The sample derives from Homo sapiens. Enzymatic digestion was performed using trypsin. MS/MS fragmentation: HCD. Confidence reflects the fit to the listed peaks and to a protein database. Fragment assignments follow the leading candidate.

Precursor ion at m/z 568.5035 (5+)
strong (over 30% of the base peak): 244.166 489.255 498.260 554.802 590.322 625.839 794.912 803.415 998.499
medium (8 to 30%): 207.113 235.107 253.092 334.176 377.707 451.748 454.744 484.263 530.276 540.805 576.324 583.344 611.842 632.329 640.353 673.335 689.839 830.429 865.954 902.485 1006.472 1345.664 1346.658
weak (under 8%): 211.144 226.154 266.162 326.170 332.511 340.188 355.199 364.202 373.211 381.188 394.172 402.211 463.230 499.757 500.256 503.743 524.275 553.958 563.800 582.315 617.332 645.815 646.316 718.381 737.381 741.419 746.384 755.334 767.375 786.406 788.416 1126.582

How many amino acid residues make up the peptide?
27 residues long.

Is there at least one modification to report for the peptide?
Yes. On the peptide: carbamidomethylation on C20.

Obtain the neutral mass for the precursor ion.
It comes to 2837.481 Da, via (m/z − 1.00728) × 5.

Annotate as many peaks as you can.
244.166 [y2+]; 373.211 [y3+]; 741.419 [y7+]; 998.499 [y9+]; 499.757 [y9++]; 1126.582 [y10+]; 563.800 [y10++]; 632.329 [y11++]; 689.839 [y12++]; 746.384 [y13++]; 794.912 [y14++]; 530.276 [y14+++]; 830.429 [y15++]; 553.958 [y15+++]; 865.954 [y16++]; 583.344 [b5+]; 377.707 [b7++]; 454.744 [b9++]; 498.260 [b10++]; 332.511 [b10+++]; 554.802 [b11++]; 590.322 [b12++]; 625.839 [b13++]; 788.416 [b16++]; 226.154 [y2-H2O+]; 355.199 [y3-H2O+]; 786.406 [y14-NH3++]; 737.381 [b7-NH3+]; 489.255 [b10-H2O++]; 617.332 [b13-NH3++]; 211.144 [internal PI]; 253.092 [internal DH]; 266.162 [internal HK]; 326.170 [internal PID]; 340.188 [internal PLE]; 381.188 [internal DHK]; 463.230 [internal PIDH]; 500.256 [y9++ isotope]

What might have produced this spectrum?
* RQRAAGNPGSLAAPIDHKPC[Carbamidomethyl]SAPLEPK | 99%

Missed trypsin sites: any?
Yes, 2: after R1 and R3.

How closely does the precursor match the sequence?
The calculated value is m/z 568.5017, and the resulting error is +3.3 ppm.

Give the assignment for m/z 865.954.
The ion y16++ gives the peak at m/z 865.954; it corresponds to the last 16 residues (AAPIDHKPCSAPLEPK), charge 2+.